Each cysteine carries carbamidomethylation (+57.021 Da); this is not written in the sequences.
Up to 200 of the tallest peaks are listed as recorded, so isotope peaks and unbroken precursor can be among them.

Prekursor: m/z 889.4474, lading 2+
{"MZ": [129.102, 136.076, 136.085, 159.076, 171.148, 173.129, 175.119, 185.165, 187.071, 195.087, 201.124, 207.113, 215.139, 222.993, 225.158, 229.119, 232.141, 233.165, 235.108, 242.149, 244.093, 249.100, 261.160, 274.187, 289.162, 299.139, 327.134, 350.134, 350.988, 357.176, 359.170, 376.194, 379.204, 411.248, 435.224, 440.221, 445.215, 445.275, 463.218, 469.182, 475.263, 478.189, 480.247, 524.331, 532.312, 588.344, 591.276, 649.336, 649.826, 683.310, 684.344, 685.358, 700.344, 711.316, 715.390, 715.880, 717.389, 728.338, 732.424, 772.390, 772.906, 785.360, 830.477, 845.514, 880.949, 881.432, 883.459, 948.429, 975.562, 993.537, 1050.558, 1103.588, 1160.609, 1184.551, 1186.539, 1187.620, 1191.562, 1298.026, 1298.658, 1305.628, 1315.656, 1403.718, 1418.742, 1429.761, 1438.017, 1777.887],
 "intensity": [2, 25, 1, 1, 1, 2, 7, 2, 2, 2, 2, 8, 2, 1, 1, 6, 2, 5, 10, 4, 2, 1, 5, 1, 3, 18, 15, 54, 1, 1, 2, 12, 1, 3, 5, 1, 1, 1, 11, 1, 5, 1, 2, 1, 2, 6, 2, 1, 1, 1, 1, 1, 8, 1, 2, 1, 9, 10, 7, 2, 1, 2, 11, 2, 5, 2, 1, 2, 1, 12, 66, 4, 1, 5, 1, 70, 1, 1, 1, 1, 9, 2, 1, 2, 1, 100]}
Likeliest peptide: SFDLQHGYLELVSGGR (0.99)
PTMs: none
Backbone bonds with an ion: 14 of 15
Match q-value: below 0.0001
Protein: Aspartate--tRNA(Asp) ligase (aspS1, A0A060HLS2)
Position in protein: 345-360
Protein's organism: Nitrososphaera viennensis
Observed mass: 1776.880 Da
Residues whose order the peaks leave open: S1-F2
Labelled peaks:
- imm Y, 136.08
- y1, 175.12
- int(HG), 195.09
- int(DL-CO), 201.12
- a2, 207.11
- int(DL), 229.12
- y2, 232.14
- b2, 235.11
- int(LQ), 242.15
- y3, 289.16
- b3, 350.13
- int(DLQ), 357.18
- y4-NH3, 359.17
- y4, 376.19
- a4, 435.22
- b4, 463.22
- y5, 475.26
- y6, 588.34
- b5, 591.28
- y12-H2O++, 649.34
- y12-NH3++, 649.83
- a6, 700.34
- b6-NH3, 711.32
- y7, 717.39
- b6, 728.34
- y14++, 772.39
- b7, 785.36
- y8, 830.48
- b8, 948.43
- y9, 993.54
- y10, 1050.56
- y11, 1187.62
- y12-NH3, 1298.66
- p, 1777.89

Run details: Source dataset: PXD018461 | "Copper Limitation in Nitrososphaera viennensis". Taxon: Nitrososphaera viennensis EN76. Conditions of this sample: strain: EN76; material: cells; treatment: copper limitation (TETA chelator); time: 13 days; extract: TRIzol protein extract. Enzyme: trypsin. Instrument = Q Exactive Plus. Peaks come from MaxQuant's processed lists, in which most multiply charged fragments are given as 1+.